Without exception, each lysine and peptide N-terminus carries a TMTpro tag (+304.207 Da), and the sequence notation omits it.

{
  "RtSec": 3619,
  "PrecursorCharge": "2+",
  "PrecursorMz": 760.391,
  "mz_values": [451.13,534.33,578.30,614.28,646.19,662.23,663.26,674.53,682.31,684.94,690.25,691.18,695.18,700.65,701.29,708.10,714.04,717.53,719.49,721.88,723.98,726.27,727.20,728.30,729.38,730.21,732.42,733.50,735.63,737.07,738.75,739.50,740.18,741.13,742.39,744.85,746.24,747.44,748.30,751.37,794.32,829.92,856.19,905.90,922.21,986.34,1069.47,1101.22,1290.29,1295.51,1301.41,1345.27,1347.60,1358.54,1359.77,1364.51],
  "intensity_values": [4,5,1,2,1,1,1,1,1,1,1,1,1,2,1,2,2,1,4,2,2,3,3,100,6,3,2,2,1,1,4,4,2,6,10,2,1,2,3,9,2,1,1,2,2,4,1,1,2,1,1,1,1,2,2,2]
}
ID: NDMEQM(ox)K (probable)
Modified residues: oxidation on M6
Calculated monoisotopic mass: 1518.7667 Da
Matched intensity: 11%
Backbone bonds with an ion: 3 of 6
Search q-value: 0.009
Protein: RNA-binding protein 10 (RBM10, P98175)
Position in protein: 807-813
Measured neutral mass: 1518.767 Da
Order not fixed by the main ion series: N1-D2, M3-E4, Q5-M6
Annotation: y1+ (451.13), y3+ (726.27), y5+ (986.34), b2+ (534.33), b4+ (794.32), precursor-H2O++ (751.37)

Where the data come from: Sample source (organism): Homo sapiens. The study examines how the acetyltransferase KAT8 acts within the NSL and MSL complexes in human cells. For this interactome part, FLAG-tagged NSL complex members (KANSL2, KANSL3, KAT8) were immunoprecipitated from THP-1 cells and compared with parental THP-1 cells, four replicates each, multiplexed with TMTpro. Proteins were proteolysed with trypsin. Run on Orbitrap Fusion Lumos, fragmented with CID. The fragment scans are low resolution (about ±0.5 m/z).